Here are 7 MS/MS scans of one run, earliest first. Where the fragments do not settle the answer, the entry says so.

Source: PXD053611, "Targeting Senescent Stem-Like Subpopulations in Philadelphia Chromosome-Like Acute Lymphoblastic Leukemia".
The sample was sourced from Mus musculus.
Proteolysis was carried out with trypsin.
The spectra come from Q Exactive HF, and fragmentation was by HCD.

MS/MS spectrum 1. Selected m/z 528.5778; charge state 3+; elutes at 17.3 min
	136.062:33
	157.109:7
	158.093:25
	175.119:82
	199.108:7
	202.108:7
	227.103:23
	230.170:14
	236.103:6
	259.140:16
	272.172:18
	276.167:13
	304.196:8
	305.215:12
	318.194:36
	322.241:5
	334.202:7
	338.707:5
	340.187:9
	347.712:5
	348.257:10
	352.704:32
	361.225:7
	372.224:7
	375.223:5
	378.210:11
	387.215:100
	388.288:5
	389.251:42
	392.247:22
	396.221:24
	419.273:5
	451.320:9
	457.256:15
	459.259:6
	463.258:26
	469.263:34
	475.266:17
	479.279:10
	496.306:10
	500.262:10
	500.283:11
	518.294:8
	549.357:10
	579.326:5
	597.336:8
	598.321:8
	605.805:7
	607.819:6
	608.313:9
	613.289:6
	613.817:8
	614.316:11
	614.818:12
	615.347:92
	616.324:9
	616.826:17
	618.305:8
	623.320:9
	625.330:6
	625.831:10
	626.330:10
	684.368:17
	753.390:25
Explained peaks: 175.119: y1 +R | 276.167: y2 +T | 389.251: y3 +L | 518.294: y4 +E | 615.347: y5 +P | 392.247: b1 +(tmtpro)-S | 479.279: b2 +S | 318.194: b3^2 +R | 157.109: y1-H2O | 158.093: y1-NH3 | 259.140: y2-NH3 | 372.224: y3-NH3 | 500.283: y4-H2O | 597.336: y5-H2O | 598.321: y5-NH3 | 684.368: y6-H3PO4 | 352.704: b4-H3PO4^2 | 199.108: PE-CO internal | 227.103: PE internal | 340.187: PEL internal | 305.215: intact tag
Proposed peptide: (tmtpro)-SSRS(ph)S(ph)PELTR 98%
Formula: C52[13C]7H105N17[15N]2O27P2
Precursor error: +2.4 ppm
Cleavages seen: 8 of 9
Residues whose order the peaks leave open: none

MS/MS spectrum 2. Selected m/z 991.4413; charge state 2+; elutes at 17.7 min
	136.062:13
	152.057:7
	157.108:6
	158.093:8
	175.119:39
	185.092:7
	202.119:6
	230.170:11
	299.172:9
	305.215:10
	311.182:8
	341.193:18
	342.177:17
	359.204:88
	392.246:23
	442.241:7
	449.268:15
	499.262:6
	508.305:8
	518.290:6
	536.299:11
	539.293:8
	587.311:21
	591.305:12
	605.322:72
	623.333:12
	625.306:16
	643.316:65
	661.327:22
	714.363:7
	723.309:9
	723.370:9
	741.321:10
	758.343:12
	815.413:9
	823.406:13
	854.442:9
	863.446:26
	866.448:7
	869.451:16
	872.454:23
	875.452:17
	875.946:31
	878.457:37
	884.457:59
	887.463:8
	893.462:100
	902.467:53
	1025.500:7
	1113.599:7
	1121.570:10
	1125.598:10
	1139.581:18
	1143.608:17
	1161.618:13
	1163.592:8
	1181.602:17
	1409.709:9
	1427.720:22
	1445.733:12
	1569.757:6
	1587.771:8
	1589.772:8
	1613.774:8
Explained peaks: 175.119: y1 +R | 359.204: y3 +PS | 392.246: b1 +(tmtpro)-S | 449.268: b2 +G | 536.299: b3 +S | 157.108: y1-H2O | 158.093: y1-NH3 | 341.193: y3-H2O | 342.177: y3-NH3 | 442.241: y4-H3PO4 | 499.262: y5-H3PO4 | 643.316: y7-H3PO4 | 758.343: y8-H3PO4 | 1181.602: y12-H3PO4 | 591.305: y12-H3PO4^2 | 518.290: b3-H2O | 605.322: b4-H3PO4 | 1143.608: b9-H3PO4 | 508.305: a3 | 539.293: PGLRD internal | 305.215: intact tag
Proposed peptide: (tmtpro)-SGSS(ph)PGLRDGSGT(ph)PSR 85%; alternatively (tmtpro)-SGSS(ph)PGLRDGSGTPS(ph)R 10%
These differ only in where the modification sits.
Formula: C67[13C]7H127N23[15N]2O34P2
Precursor error: +2.6 ppm
Cleavages seen: 5 of 15
Residues whose order the peaks leave open: S4-T13, P14-S15

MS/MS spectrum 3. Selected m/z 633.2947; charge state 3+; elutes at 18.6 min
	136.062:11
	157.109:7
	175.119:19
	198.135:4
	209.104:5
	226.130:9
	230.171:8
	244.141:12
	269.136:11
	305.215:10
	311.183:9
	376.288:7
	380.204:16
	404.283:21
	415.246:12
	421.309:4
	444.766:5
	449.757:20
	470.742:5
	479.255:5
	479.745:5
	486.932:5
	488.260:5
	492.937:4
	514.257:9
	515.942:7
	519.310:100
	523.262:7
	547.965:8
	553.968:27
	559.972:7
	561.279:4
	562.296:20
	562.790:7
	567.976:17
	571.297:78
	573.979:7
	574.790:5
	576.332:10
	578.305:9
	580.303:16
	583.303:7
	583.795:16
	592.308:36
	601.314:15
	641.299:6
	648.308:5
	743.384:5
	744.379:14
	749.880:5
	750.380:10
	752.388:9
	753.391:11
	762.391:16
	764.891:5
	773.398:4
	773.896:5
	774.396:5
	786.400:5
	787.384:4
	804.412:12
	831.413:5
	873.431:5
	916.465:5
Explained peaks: 175.119: y1 +R | 404.283: b1 +(tmtpro)-V | 519.310: b2 +D | 576.332: b3 +G | 415.246: b5^2 +PR | 157.109: y1-H2O | 244.141: y2-H3PO4 | 804.412: y7-H3PO4 | 641.299: y11-H3PO4^2 | 449.757: b6-H3PO4^2 | 376.288: a1 | 311.183: GPR internal | 561.279: PSYGR internal | 305.215: intact tag
Proposed peptide: (tmtpro)-VDGPRS(ph)PSYGRS(ph)R 90%; alternatively (tmtpro)-VDGPRS(ph)PS(ph)YGRSR 5%
These differ only in where the modification sits.
Formula: C67[13C]7H123N23[15N]2O29P2
Precursor error: +2.8 ppm
Cleavages seen: 5 of 12
Residues whose order the peaks leave open: P4-R5, S6-S12

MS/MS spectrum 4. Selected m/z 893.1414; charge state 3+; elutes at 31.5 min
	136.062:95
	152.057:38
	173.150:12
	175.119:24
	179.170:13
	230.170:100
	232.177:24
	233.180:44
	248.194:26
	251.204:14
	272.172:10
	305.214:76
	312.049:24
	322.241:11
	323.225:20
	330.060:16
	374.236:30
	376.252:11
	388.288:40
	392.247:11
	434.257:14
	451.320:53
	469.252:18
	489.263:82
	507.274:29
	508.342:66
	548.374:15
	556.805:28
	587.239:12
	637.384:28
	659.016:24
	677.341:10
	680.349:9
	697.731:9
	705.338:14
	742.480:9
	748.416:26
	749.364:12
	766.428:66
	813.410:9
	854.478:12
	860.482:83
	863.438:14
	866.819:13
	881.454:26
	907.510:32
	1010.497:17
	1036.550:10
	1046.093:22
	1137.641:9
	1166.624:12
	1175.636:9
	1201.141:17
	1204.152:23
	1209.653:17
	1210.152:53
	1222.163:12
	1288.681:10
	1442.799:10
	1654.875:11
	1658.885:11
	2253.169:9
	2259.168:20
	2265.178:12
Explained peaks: 451.320: y1 +K(tmtpro) | 508.342: y2 +G | 637.384: y3 +E | 766.428: y4 +E | 881.454: y5 +D | 1010.497: y6 +E | 1442.799: y7 +K(tmtpro) | 1046.093: y10^2 +SEK(tmtpro) | 697.731: y10^3 | 587.239: b2 +(tmtpro)-S(ph)D | 748.416: y4-H2O | 863.438: y5-H2O | 489.263: b2-H3PO4 | 705.338: b4-H3PO4 | 1137.641: b5-H3PO4 | 907.510: b8-H3PO4^2 | 1036.550: b10-H3PO4^2 | 860.482: precursor-H3PO4^3 | 305.214: intact tag
Proposed peptide: (tmtpro)-S(ph)DSEK(tmtpro)K(tmtpro)EDEEGK(tmtpro) 65%; alternatively (tmtpro)-SDS(ph)EK(tmtpro)K(tmtpro)EDEEGK(tmtpro) 35%
These differ only in where the modification sits.

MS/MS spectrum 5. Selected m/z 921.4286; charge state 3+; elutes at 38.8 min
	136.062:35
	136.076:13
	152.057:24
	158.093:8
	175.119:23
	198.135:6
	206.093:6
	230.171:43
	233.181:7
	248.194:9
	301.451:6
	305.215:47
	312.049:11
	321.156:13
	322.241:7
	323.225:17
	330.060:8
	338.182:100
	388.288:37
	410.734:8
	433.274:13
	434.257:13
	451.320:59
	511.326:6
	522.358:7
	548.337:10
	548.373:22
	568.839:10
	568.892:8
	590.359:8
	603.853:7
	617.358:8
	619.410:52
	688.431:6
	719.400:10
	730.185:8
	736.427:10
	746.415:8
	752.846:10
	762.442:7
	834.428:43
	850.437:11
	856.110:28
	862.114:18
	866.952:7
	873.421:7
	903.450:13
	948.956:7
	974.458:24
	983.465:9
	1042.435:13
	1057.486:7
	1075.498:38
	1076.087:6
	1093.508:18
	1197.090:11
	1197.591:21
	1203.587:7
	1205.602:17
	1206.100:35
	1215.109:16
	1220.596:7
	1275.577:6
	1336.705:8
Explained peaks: 451.320: y1 +K(tmtpro) | 522.358: y2 +A | 619.410: y3 +P | 434.257: b1 +(tmtpro)-E | 590.359: b2 +R | 719.400: b3 +E | 834.428: b4 +D | 688.431: y4-H3PO4 | 746.415: y11-H3PO4^2 | 903.450: b5-H3PO4 | 1075.498: b7-H3PO4 | 1275.577: b9-H3PO4 | 752.846: b11-H3PO4^2 | 305.215: intact tag
Proposed peptide: (tmtpro)-EREDS(ph)GDAETQAFRS(ph)PAK(tmtpro) 50%; alternatively (tmtpro)-EREDSGDAET(ph)QAFRS(ph)PAK(tmtpro) 45%
These differ only in where the modification sits.

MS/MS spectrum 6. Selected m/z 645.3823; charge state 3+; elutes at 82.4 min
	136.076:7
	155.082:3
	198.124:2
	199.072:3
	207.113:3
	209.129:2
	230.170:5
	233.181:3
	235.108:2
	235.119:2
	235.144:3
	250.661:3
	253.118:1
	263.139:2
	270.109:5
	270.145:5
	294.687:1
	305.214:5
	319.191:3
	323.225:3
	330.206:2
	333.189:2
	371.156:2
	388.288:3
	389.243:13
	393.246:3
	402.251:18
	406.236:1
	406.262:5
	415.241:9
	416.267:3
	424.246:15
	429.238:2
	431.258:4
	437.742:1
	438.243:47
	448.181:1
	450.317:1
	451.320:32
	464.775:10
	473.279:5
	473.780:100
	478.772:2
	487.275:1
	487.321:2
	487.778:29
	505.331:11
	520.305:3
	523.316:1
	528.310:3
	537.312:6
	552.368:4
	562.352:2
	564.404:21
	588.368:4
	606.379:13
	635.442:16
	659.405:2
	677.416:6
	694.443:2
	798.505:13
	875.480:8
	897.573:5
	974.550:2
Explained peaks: nothing assigned
Proposed peptide: unassigned

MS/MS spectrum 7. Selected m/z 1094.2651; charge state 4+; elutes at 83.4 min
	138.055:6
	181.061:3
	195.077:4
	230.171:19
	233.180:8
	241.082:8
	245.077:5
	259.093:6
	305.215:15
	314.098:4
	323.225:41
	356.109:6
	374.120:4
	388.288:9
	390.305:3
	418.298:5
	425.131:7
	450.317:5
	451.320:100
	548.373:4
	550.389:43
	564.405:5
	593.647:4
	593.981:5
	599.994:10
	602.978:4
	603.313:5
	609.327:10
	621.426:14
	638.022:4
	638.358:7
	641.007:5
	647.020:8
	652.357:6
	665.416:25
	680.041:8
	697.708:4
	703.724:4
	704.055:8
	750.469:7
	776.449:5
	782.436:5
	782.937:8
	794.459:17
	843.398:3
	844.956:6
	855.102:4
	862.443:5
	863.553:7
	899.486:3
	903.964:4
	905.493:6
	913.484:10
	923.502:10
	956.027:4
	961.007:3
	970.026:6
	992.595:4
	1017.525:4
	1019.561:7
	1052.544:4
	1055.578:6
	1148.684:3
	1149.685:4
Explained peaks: nothing assigned
Proposed peptide: no reliable match